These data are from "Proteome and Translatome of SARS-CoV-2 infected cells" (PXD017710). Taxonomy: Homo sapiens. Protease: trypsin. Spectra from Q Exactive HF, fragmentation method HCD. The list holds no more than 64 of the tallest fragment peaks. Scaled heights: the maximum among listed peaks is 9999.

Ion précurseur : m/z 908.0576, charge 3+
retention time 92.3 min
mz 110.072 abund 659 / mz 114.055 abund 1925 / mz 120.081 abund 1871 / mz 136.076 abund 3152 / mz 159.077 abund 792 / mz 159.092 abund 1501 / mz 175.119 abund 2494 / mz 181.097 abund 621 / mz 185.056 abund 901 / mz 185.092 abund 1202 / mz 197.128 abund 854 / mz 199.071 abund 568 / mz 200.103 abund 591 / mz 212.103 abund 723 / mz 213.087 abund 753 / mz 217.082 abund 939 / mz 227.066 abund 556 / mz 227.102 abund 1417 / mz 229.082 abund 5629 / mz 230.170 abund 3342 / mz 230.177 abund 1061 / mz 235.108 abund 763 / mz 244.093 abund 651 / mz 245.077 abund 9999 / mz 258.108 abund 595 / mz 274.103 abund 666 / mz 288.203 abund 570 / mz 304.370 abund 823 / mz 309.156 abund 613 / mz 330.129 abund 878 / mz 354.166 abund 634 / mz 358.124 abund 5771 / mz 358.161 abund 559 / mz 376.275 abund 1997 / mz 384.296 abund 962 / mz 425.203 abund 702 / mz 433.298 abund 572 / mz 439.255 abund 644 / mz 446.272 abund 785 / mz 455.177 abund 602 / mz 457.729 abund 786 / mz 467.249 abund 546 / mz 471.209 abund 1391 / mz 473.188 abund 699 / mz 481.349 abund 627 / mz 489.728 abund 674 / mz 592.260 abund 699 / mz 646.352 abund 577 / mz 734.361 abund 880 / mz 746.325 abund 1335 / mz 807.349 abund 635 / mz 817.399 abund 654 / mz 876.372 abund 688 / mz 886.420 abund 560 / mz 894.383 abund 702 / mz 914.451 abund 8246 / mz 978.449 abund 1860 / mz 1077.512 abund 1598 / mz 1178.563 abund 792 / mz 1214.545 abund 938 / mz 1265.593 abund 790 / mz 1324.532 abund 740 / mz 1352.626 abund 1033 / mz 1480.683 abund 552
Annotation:
- y1, 175.119
- y2, 288.203
- y4, 446.272
- y6, 734.361
- y8, 978.449
- y8 2+, 489.728
- y17 2+, 894.383
- b1, 114.055
- b2, 229.082
- b3, 358.124
- b4, 471.209
- y7-CH4SO, 817.399
- y8-CH4SO, 914.451
- y8-CH4SO 2+, 457.729
- y9-CH4SO, 1077.512
- y10-CH4SO, 1178.563
- y11-CH4SO, 1265.593
- y12-CH4SO, 1352.626
- y14-CH4SO, 1480.683
- a3, 330.129
- AGA internal, 200.103
- GDA internal, 244.093
- TGD internal, 274.103
- DEI internal, 358.161
- DEID internal, 473.188
- Imm-F, 120.081
- Imm-Y, 136.076
Possible peptides:
#1 (ac)-ADEIDFTTGDAGASSTYPM(ox)QC(cam)SALR | 0.90
Mods: acetylation on the N-terminus, oxidation on M19 and carbamidomethylation on C21 | Elemental formula: C112H172N30O45S2 | Calculated monoisotopic mass: 2721.1534 Da | Error: -0.9 ppm | Bond coverage: 10 of 24 | Observed mass: 2721.151 Da